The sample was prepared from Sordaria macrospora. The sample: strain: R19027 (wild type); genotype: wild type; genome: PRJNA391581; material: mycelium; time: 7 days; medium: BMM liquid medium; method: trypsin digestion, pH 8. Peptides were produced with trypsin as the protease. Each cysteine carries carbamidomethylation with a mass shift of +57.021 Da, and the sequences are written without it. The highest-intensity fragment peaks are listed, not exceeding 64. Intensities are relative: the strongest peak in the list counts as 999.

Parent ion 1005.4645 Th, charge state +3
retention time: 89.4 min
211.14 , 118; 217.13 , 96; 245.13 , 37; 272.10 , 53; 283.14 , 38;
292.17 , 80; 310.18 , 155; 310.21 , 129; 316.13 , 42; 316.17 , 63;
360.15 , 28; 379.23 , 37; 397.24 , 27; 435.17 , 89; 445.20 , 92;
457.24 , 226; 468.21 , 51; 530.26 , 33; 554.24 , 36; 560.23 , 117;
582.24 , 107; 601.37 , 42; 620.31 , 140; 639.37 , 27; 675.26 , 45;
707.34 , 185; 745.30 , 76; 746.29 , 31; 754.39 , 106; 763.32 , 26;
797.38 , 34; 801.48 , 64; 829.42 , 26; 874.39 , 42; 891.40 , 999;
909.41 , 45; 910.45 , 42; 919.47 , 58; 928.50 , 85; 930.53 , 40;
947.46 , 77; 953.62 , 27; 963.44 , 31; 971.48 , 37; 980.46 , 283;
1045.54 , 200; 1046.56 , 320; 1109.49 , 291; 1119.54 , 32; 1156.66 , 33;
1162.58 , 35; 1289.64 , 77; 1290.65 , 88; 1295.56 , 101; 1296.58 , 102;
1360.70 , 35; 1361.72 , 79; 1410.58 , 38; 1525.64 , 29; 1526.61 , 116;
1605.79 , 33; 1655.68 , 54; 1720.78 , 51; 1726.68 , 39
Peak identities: 310.18 y(2) +YK | 457.24 y(3) +F | 620.31 y(4) +Y | 707.34 y(5) +S | 909.41 y(6) +W(+15.99) | 980.46 y(7) +A | 1109.49 y(8) +E | 1295.56 y(9) +W | 1410.58 y(10) +D | 1525.64 y(11) +D | 763.32 y(11)^2 | 292.17 b(2) +KY | 601.37 b(5) +PIV | 801.48 b(7) +SI | 930.53 b(8) +E | 1045.54 b(9) +D | 1360.70 b(12) +PFA | 891.40 y(6)-H2O | 963.44 y(7)-NH3 | 211.14 internal PI | 217.13 internal PF-CO | 245.13 internal PF | 310.21 internal PIV | 316.13 internal WE | 360.15 internal DPF | 397.24 internal PIVS | 560.23 internal PFAED | 675.26 internal PFAEDD | 1296.58 y(9) M+1
Proposed peptide: KYPIVSIEDPFAEDDWEAW(+15.99)SYFYK (90%)
Elemental formula: C145H192N28O43 | Calculated mass: 3013.3698 Da | Error: +0.6 ppm | Matched intensity: 63% | Cleavages seen: 16 of 23 | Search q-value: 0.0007 | Organism: Sordaria macrospora | Precursor neutral mass: 3013.372 Da